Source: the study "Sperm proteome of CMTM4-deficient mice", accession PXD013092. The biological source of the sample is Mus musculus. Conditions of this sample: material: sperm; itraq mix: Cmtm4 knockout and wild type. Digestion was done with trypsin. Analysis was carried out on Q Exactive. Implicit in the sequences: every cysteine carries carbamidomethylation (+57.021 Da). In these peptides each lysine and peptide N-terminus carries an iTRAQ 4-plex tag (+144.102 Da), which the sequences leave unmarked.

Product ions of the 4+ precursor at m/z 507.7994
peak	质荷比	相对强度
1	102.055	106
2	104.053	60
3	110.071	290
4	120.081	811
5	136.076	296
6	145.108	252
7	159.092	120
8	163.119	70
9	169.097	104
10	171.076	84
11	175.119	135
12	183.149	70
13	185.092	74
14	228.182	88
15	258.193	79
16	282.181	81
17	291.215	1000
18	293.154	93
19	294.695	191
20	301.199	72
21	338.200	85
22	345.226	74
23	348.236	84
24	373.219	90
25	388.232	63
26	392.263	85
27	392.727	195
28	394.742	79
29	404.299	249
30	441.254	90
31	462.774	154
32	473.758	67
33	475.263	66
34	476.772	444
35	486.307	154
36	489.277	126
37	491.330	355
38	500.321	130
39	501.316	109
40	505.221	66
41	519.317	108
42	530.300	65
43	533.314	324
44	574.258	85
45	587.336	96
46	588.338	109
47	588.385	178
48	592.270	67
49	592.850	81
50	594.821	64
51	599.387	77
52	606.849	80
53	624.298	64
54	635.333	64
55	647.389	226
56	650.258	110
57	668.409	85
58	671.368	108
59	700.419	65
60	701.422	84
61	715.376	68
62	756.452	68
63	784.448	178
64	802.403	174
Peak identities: 291.215 y1, 120.081 Imm-F, 476.772 b7++, 491.330 y3, 533.314 b8++, 110.071 Imm-H, 145.108 tag ion, 404.299 y2, 647.389 b4, 392.727 b5++, 294.695 y4++, 588.385 y4, 784.448 b5, 500.321 b3, 671.368 b10++, 102.055 Imm-E, 169.097 internal-PA, 441.254 b6++, 282.181 internal-PAL, 606.849 b9++, 185.092 internal-PS, 756.452 a5
Match: ELLFHPALFEVPSLK
Estimated confidence: 0.99
Modifications: only the fixed ones
Formula: C93[13C]6H154N20[15N]2O23
Monoisotopic mass: 2027.1699 Da
Mass error: -0.7 ppm
Matched intensity: 58%
Bond coverage: 12 of 14